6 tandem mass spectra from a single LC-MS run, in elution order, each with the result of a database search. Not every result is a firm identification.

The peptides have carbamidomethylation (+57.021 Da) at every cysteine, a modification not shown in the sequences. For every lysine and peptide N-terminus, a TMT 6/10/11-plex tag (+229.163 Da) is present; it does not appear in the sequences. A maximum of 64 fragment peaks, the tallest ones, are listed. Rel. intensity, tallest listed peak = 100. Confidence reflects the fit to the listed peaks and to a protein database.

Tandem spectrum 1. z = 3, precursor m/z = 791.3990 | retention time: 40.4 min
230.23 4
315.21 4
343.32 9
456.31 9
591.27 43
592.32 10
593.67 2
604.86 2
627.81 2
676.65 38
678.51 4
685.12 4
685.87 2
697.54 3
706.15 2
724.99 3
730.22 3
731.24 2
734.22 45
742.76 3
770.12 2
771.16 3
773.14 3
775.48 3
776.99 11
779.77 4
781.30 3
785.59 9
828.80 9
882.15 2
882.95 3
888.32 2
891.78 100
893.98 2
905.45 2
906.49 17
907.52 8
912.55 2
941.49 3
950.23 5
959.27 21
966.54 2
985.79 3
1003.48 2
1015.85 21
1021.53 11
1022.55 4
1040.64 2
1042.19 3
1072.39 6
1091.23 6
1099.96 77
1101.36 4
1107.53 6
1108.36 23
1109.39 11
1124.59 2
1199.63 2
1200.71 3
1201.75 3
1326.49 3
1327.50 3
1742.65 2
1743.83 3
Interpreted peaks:
591.27 → y5
906.49 → y8
1021.53 → y9
773.14 → y14++
882.15 → y16++
959.27 → y18++
1015.85 → y19++
343.32 → b1
456.31 → b2
697.54 → b5
941.49 → b7
1040.64 → b8
676.65 → b11++
734.22 → b12++
891.78 → b15++
1042.19 → b18++
1099.96 → b19++
1003.48 → y9-H2O
724.99 → b12-H2O++
775.48 → b13-H2O++
315.21 → a1
785.59 → prec-H2O+++
592.32 → y5 isotope
907.52 → y8 isotope
1022.55 → y9 isotope
Potential peptides: {"ILPGSMIVSSDDTVDSTIDR with a sodium ion in place of a proton (+21.982 Da) (unlocalised)": 0.90}
Protein: Lariat debranching enzyme (DBR1, Q9UK59) | Protein's organism: Homo sapiens | Measured neutral mass: 2371.175 Da

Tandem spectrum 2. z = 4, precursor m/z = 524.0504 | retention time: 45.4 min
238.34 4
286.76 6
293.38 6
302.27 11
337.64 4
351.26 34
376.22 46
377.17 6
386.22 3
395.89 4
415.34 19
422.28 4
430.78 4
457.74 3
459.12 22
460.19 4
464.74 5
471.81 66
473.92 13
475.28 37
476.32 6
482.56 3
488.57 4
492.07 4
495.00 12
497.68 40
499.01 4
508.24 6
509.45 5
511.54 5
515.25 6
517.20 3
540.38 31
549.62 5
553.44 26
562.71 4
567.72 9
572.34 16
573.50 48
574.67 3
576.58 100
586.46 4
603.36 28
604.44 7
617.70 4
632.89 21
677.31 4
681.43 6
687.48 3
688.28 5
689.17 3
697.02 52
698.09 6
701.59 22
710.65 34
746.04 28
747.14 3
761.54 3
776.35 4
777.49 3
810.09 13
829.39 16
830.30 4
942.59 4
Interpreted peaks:
376.22 → y1
475.28 → y2
603.36 → y3
302.27 → y3++
495.00 → y6++
576.58 → y7++
632.89 → y8++
697.02 → y9++
761.54 → y10++
459.12 → b2
572.34 → b3
351.26 → b4++
829.39 → b5
415.34 → b5++
942.59 → b6
471.81 → b6++
553.44 → b7++
710.65 → b9++
746.04 → b10++
810.09 → b11++
567.72 → y7-NH3++ or y7-H2O++
377.17 → y1 isotope
460.19 → b2 isotope
476.32 → y2 isotope
604.44 → y3 isotope
830.30 → b5 isotope
Potential peptides: {"TQLEQLYQWAQVK": 0.99}
Bonds covered: 10 of 12 | Protein: Glutamate--cysteine ligase regulatory subunit (GCLM, P48507) | Protein's organism: Homo sapiens | Measured neutral mass: 2092.172 Da

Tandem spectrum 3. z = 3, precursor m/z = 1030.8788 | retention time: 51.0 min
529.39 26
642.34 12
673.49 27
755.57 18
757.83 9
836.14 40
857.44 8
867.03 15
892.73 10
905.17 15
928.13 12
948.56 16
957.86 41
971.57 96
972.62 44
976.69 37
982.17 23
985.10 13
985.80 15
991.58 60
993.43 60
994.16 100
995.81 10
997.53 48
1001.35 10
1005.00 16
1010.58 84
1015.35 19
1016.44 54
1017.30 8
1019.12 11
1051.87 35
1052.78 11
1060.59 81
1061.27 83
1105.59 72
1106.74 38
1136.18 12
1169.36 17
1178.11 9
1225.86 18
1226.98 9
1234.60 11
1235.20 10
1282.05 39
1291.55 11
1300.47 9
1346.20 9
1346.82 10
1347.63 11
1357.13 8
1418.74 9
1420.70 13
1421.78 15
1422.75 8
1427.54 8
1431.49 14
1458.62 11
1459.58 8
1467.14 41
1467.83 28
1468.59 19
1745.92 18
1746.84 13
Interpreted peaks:
1105.59 → y10
1420.70 → y13
1745.92 → y16
1060.59 → y19++
1282.05 → y23++
1346.20 → y24++
529.39 → b3
642.34 → b4
755.57 → b5
971.57 → b7
673.49 → b10++
836.14 → b13++
892.73 → b14++
993.43 → b16++
1136.18 → b18++
757.83 → b18+++
867.03 → b21+++
1357.13 → b22++
905.17 → b22+++
957.86 → b24+++
991.58 → b25+++
972.62 → b7 isotope
1106.74 → y10 isotope
1421.78 → y13 isotope
1746.84 → y16 isotope
Potential peptides: {"GIEILTDMSRPVELSDRETLLNSATT": 0.90}
Bonds covered: 14 of 25 | Protein: T-complex protein 1 subunit delta (CCT4, P50991) | Protein's organism: Homo sapiens | Measured neutral mass: 3089.615 Da

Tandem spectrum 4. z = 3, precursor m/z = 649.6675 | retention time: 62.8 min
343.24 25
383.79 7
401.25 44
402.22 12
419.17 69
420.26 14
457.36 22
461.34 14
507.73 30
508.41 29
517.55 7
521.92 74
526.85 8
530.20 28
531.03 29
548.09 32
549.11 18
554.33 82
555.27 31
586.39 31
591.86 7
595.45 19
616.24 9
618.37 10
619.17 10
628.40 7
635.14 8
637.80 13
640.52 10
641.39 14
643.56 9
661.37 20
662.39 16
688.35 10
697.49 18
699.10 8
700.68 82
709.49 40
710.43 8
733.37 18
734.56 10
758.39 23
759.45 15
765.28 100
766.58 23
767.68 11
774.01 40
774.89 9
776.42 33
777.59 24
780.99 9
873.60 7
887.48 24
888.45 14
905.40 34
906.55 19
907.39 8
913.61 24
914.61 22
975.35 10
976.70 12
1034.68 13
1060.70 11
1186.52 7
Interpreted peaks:
419.17 → y3
548.09 → y4
661.37 → y5
776.42 → y6
887.48 → y7
1034.68 → y8
697.49 → y11++
343.24 → b1
554.33 → b3
766.58 → b5
383.79 → b5++
913.61 → b6
1060.70 → b7
531.03 → b7++
586.39 → b8++
700.68 → b10++
765.28 → b11++
401.25 → y3-H2O
758.39 → y6-H2O
521.92 → b7-H2O++
402.22 → y3-H2O isotope
420.26 → y3 isotope
555.27 → b3 isotope
767.68 → b5 isotope
888.45 → y7 isotope
Potential peptides: {"IPNPDFFE[Dehydrated]DLEPFR": 0.65, "IPNPDFFED[Dehydrated]LEPFR": 0.10}
These differ only in where the modification sits.
Measured neutral mass: 1945.981 Da

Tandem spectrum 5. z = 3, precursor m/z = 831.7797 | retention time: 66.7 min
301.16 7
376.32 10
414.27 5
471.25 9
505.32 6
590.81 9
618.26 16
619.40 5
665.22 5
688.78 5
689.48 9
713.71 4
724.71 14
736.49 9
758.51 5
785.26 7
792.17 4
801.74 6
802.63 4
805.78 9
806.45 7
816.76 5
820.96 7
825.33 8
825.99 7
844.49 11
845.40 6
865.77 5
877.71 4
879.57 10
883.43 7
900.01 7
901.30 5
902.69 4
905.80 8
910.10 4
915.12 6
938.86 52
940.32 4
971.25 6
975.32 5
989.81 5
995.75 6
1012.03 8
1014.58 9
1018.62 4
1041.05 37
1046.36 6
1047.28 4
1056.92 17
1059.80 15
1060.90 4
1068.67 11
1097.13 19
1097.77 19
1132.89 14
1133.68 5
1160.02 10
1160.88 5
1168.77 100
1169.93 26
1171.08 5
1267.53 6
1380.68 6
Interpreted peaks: none made
Potential peptides: not identified
Measured neutral mass: 2492.317 Da

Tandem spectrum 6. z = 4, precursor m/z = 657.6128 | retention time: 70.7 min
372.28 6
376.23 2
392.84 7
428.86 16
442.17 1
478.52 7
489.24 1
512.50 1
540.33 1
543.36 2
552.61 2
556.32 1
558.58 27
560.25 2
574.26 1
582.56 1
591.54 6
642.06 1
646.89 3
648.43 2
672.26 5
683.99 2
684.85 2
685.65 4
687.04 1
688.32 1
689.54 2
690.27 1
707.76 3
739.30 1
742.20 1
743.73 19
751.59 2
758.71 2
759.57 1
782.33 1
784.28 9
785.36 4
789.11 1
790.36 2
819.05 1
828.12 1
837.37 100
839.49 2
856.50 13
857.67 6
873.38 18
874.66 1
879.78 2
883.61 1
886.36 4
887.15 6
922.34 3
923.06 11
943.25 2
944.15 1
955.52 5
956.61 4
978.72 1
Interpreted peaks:
784.28 → y6
392.84 → y6++
837.37 → y14++
558.58 → y14+++
886.36 → y15++
943.25 → y16++
672.26 → b4
856.50 → b6
428.86 → b6++
955.52 → b7
873.38 → b14++
785.36 → y6 isotope
857.67 → b6 isotope
956.61 → b7 isotope
Potential peptides: {"EALEALVPVTIEVEVPFDLHR + a sodium ion in place of a proton (+21.982 Da) (site open)": 0.90}
Protein: Vigilin (HDLBP, Q00341) | Protein's organism: Homo sapiens | Measured neutral mass: 2626.422 Da

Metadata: Sample species: Homo sapiens. The study evaluates how the choice of heating temperatures affects the sensitivity of the proteome integral solubility alteration (PISA) thermal shift assay. Human cell line lysate was treated with a ligand (here 10 mM NAD) or control, heated at selected temperatures (52 and 54 °C), and the soluble fractions were compared by TMT-based quantitative proteomics. Lysates reduced (TCEP), alkylated (iodoacetamide), SP3 on-bead Lys-C/trypsin digestion, TMT labelling, pooling, high-pH reversed-phase fractionation into 24 fractions; LC-MS/MS with FAIMS on Orbitrap Fusion. The sample: material: cell line lysate. Protease used: trypsin. Fragmentation by CID; spectra measured on Orbitrap Fusion. MS2 resolution: low (0.5 m/z tolerance).